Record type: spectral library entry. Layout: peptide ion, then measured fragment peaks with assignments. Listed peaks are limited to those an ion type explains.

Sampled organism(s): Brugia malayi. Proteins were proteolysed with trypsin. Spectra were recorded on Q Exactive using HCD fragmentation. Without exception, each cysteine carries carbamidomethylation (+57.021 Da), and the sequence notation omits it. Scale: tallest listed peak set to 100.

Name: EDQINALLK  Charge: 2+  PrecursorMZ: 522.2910
> 558.359/100 y5
> 355.123/90 b3-H2O
> 147.112/83 y1
> 299.170/83 int(INA)
> 227.065/78 b2-H2O
> 260.196/68 y2
> 101.071/65 Imm-Q
> 130.086/65 y1-NH3
> 129.102/57 y1-H2O
> 671.442/55 y6
> 444.316/34 y4
> 102.055/29 a1
> 373.279/25 y3
> 653.287/22 b6-H2O
> 799.501/17 y7
> 412.254/16 int(INAL)
> 782.474/16 y7-NH3
> 217.081/12 a2
> 242.185/12 y2-H2O
> 541.334/10 y5-NH3
> 245.076/10 b2
> 373.134/9 b3
Match probability: 99%

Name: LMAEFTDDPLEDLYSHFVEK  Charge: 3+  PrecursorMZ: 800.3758
> 120.080/100 Imm-F
> 217.136/46 a2
> 136.075/37 Imm-Y
> 110.071/34 Imm-H
> 1077.990/26 y18++
> 183.148/24 int(PL-CO)
> 245.130/23 b2
> 129.102/16 y1-H2O
> 201.086/16 int(AE)
> 211.143/15 int(PL)
> 1042.972/14 y17++ M+1
> 977.951/12 y16++
> 904.417/12 y15++
> 147.112/11 y1
> 102.055/10 Imm-E
> 258.143/10 y2-H2O
> 249.122/10 int(FT)
> 215.138/9 int(LE-CO)
> 738.865/8 y12++
> 1042.470/8 y17++
> 316.167/8 b3
> 221.127/8 int(FT-CO)
> 455.211/7 int(DPLE)
> 173.091/7 int(AE-CO)
> 231.111/7 int(FT-H2O)
> 909.440/6 y7
> 479.174/6 int(FTDD)
> 332.107/6 int(TDD)
> 243.133/6 int(LE)
> 746.377/6 y6
> 1476.715/6 y12
> 104.053/6 Imm-M
> 225.097/5 int(SH)
> 853.889/5 y14++
> 340.184/5 int(PLE)
> 375.222/5 y3
> 332.125/5 int(MAE)
Match probability: 99%

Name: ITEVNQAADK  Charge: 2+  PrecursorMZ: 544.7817
> 874.421/100 y8
> 187.143/74 a2
> 975.469/52 y9
> 646.311/51 y6
> 197.127/50 b2-H2O
> 745.379/50 y7
> 243.107/38 int(NQ)
> 215.138/38 b2
> 231.096/37 int(TE)
> 404.211/33 y4
> 129.102/32 y1-H2O
> 262.138/31 y2
> 147.112/29 y1
> 333.174/28 y3
> 203.101/27 int(TE-CO)
> 314.144/21 int(NQA)
> 326.169/21 b3-H2O
> 201.122/17 int(EV-CO)
> 130.086/17 y1-NH3
> 102.055/15 Imm-E
> 101.071/14 Imm-Q
> 488.237/13 y9++
> 515.241/12 y5-NH3
> 213.086/12 int(TE-H2O)
> 342.175/11 int(VNQ)
> 211.106/11 int(EV-H2O)
> 532.268/10 y5
> 344.179/10 b3
> 629.285/9 y6-NH3
> 214.117/9 int(VN)
> 330.164/7 int(TEV)
> 200.102/7 int(QA)
> 856.411/7 y8-H2O
> 536.274/7 p-H2O++ M+1
> 244.128/7 y2-H2O
> 535.774/6 p-H2O++
> 229.117/6 int(EV)
Match probability: 99%